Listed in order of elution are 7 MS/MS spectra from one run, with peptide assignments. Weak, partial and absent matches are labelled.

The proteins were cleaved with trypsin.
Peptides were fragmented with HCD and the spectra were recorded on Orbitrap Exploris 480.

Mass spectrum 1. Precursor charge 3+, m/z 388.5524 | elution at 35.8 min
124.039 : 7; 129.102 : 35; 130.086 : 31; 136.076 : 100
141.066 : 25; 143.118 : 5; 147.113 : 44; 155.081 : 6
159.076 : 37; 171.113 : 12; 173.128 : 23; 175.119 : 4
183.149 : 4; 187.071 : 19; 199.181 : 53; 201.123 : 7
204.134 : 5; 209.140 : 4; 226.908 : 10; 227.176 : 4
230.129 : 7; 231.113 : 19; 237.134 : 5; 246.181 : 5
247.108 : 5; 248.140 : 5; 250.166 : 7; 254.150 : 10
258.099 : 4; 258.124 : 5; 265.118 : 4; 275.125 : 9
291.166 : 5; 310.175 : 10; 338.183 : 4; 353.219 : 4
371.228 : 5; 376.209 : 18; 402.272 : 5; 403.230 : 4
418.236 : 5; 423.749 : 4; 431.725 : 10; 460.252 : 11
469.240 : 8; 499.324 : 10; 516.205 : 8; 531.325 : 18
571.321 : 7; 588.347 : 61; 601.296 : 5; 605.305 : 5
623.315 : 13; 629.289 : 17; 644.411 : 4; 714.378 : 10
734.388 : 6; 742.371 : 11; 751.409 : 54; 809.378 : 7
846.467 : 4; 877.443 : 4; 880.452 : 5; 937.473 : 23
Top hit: LIGEYGLRN(deam)K, probability 0.99
Cleavages seen: 7 of 9
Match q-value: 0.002
Order taken from the database: R8-N9
What each peak is:
y1-H2O	129.102
y1-NH3	130.086
imm(Y)	136.076
internal IG-CO	143.118
y1	147.113
internal GE-CO	159.076
internal IG	171.113
internal GE	187.071
a2	199.181
b2	227.176
y6++	376.209
y3	418.236
y7-H2O++	431.725
y8++	469.240
y4	531.325
y5-NH3	571.321
y5	588.347
y6-NH3	734.388
y6	751.409
y7	880.452
y8	937.473

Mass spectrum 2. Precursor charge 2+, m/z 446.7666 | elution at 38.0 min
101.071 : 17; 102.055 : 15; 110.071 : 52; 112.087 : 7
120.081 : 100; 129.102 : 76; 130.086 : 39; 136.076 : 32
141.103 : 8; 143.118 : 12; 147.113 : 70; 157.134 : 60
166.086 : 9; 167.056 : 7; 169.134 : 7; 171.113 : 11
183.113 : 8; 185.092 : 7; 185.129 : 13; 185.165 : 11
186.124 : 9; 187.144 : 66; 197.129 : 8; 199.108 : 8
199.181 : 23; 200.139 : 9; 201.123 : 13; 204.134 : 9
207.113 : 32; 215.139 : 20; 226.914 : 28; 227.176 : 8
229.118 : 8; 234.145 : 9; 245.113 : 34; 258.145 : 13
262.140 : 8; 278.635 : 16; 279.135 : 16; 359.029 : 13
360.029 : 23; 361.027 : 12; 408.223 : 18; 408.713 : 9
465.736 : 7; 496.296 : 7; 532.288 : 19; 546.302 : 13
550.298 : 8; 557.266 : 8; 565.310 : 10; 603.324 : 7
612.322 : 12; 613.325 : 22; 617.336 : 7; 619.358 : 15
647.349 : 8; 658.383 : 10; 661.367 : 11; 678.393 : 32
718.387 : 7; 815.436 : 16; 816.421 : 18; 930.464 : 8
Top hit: TLIRM(diox)VK, probability 0.90
Cleavages seen: 4 of 6
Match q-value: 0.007
Order taken from the database: T1-L2, R4-M5
What each peak is:
imm(R-NH3)	112.087
y1-H2O	129.102
y1-NH3	130.086
y1	147.113
a2	187.144
b2-H2O	197.129
b2	215.139
internal IRM(diox)V	532.288
internal LIRM(diox)	546.302
y4	565.310
a5	619.358
b5	647.349
y5-NH3	661.367
y5	678.393

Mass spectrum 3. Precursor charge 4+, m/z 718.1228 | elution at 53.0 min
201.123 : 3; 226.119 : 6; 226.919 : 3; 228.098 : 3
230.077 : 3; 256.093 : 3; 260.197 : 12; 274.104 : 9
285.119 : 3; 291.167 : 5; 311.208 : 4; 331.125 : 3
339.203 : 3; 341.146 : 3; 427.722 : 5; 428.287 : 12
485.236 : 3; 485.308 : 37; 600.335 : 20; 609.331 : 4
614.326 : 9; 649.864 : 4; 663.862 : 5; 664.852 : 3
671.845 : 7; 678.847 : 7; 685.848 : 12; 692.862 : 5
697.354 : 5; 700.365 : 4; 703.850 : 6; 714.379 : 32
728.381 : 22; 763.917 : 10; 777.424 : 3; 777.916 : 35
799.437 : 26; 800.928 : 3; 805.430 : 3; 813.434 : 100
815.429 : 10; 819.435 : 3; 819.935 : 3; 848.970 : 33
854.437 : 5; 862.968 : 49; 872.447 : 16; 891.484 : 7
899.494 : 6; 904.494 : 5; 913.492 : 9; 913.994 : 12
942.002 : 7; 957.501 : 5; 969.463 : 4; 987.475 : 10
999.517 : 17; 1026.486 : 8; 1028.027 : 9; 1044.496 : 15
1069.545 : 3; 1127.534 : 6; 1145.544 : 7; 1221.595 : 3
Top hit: GIIDSTQVEQRQ(deam)VVAVTGDGTNDGPALK, probability 0.45; else GIIDSTQVEQ(deam)RQVVAVTGDGTNDGPALK, probability 0.30; else GIIDSTQ(deam)VEQRQVVAVTGDGTNDGPALK, probability 0.20
What each peak is for the first candidate:
internal VT	201.123
internal GPA	226.119
internal ND	230.077
internal TGD-H2O	256.093
y2	260.197
internal TGD	274.104
internal TND	331.125
internal GPAL	339.203
internal DGPA	341.146
y9-H2O++	427.722
y4	428.287
y10-H2O++	485.236
y5	485.308
y6	600.335
b11++	614.326
b12++	678.847
b7-H2O	697.354
y7	714.379
b13++	728.381
b14++	777.916
b15++	813.434
y8	815.429
y9-H2O	854.437
b16++	862.968
y9	872.447
b17-H2O++	904.494
b17++	913.492
b17++ M+1	913.994
b18++	942.002
y10-H2O	969.463
y10	987.475
b19++	999.517
y11-H2O	1026.486
b20++	1028.027
y11	1044.496
b21-H2O++	1069.545
y12-H2O	1127.534
y12	1145.544
b24++	1221.595

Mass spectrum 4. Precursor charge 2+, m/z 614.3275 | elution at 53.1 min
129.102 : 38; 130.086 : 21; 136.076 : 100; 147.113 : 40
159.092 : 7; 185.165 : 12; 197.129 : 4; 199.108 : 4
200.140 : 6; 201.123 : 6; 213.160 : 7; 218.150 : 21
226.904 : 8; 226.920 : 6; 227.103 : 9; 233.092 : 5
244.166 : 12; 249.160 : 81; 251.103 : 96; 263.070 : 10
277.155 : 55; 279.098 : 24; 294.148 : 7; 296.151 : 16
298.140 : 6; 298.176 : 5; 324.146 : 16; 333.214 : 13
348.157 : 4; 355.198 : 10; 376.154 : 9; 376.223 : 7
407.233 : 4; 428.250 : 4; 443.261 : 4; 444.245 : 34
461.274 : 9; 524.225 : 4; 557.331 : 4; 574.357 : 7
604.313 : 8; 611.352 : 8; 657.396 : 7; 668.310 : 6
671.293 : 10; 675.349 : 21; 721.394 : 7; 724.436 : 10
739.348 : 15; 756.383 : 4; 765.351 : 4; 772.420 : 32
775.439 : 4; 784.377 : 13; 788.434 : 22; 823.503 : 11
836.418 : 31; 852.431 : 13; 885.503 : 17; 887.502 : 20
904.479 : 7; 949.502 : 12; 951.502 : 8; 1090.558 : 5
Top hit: YLVLANM(diox)LMK, probability 0.65; else YLVLANMLM(diox)K, probability 0.20
What each peak is for the first candidate:
y1-H2O	129.102
y1-NH3	130.086
imm(Y)	136.076
y1	147.113
a2	249.160
b2	277.155
b3	376.223
y5	668.310
y6	739.348
y7	852.431
y8	951.502

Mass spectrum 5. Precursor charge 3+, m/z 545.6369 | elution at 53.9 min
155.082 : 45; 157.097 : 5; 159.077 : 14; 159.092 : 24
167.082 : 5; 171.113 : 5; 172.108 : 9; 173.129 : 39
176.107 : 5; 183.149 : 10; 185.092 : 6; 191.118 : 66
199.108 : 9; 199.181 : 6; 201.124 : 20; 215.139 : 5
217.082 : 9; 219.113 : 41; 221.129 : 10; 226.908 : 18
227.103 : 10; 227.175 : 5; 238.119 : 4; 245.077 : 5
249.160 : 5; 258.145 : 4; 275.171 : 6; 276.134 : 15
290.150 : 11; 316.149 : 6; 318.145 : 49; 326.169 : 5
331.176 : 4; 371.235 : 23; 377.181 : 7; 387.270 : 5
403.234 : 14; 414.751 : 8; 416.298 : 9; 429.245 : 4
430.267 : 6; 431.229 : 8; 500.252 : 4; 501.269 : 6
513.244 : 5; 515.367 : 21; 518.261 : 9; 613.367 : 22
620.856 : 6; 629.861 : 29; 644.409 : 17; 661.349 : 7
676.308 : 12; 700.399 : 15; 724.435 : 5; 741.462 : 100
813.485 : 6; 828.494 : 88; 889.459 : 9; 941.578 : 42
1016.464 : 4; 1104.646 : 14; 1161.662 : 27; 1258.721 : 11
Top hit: FAGTPGYLSPEVLRK, probability 0.99
Cleavages seen: 11 of 14
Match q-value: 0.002
Order taken from the database: F1-A2, L13-K15
What each peak is:
internal PG	155.082
internal SP-CO	157.097
internal GT	159.077
internal SP-H2O	167.082
internal TP-CO	171.113
internal LS-CO	173.129
internal SP	185.092
a2	191.118
internal TP	199.108
internal LS	201.124
b2	219.113
internal PE	227.103
b3	276.134
internal PGY	318.145
internal PEV	326.169
y6++	371.235
b4	377.181
y7++	414.751
y3	416.298
internal PGYL	431.229
b6-H2O	513.244
y4	515.367
internal PGYLS	518.261
y11-H2O++	620.856
y11++	629.861
y5	644.409
b7-H2O	676.308
y6-NH3	724.435
y6	741.462
y7	828.494
y8	941.578
y9	1104.646
y10	1161.662
y11	1258.721

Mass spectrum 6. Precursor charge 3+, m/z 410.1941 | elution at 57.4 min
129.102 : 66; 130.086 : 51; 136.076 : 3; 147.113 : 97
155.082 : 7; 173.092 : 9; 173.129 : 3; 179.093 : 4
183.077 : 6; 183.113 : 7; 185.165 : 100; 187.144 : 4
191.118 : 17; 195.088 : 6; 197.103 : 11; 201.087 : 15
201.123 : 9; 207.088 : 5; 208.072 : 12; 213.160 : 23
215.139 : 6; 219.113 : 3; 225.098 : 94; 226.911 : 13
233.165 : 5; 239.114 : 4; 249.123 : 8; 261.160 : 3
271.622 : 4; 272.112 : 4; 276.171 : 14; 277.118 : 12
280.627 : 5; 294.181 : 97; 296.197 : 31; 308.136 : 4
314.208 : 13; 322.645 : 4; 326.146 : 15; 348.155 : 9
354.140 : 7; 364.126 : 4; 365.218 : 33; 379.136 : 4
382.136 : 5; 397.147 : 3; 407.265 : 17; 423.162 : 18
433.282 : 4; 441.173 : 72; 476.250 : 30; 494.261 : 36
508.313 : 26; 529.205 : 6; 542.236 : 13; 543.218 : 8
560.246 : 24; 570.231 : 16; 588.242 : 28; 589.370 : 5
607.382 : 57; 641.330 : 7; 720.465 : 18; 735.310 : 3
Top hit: AH(ox)TDFFEAFK, probability 0.75
What each peak is:
y1-H2O	129.102
y1-NH3	130.086
y1	147.113
internal EA-CO	173.092
internal EA-H2O	183.077
y3++	183.113
internal AF-CO	191.118
a2	197.103
internal EA	201.087
b2-H2O	207.088
internal AF	219.113
b2	225.098
internal FE-CO	249.123
y2-H2O	276.171
internal FE	277.118
y2	294.181
b3-H2O	308.136
b3	326.146
internal FEA	348.155
y3	365.218
b4-H2O	423.162
b4	441.173
y4-H2O	476.250
y4	494.261
a5	560.246
b5-H2O	570.231
b5	588.242
y5	641.330
b6	735.310

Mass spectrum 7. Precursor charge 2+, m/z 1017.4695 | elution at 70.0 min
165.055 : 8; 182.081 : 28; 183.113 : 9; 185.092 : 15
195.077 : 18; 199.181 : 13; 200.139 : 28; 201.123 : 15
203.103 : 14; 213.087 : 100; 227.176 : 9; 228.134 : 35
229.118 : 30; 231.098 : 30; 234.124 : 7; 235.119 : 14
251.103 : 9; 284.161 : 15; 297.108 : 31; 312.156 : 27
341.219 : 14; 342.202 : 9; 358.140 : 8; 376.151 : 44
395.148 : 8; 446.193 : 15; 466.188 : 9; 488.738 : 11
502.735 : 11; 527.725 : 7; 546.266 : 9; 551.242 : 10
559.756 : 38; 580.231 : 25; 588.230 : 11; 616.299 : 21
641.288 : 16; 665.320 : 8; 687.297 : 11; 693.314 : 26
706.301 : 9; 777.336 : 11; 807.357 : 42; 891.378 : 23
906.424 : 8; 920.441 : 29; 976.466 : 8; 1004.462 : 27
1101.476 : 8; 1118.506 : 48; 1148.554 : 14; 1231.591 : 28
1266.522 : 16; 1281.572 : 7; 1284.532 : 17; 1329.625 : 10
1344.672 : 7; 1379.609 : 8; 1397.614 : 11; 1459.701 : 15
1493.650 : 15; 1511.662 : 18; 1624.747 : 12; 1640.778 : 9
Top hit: ETYPDVPHC(cam)ANINLLDY, probability 0.95
Cleavages seen: 9 of 16
Order taken from the database: E1-T2, P4-V6, P7-N11
What each peak is:
y1	182.081
a2	203.103
b2-H2O	213.087
b2	231.098
y2	297.108
internal PDV	312.156
internal INL	341.219
internal LLD	342.202
b3-H2O	376.151
internal PHC(cam)	395.148
internal PHC(cam)A	466.188
internal PDVPH	546.266
internal PHC(cam)AN	580.231
b5-H2O	588.230
y11++	665.320
b6-H2O	687.297
internal PHC(cam)ANI	693.314
internal PDVPHC(cam)	706.301
b11-H2O	1266.522
b11	1284.532
y11	1329.625
b12-H2O	1379.609
b12	1397.614
b13-H2O	1493.650
b13	1511.662
b14	1624.747
y14	1640.778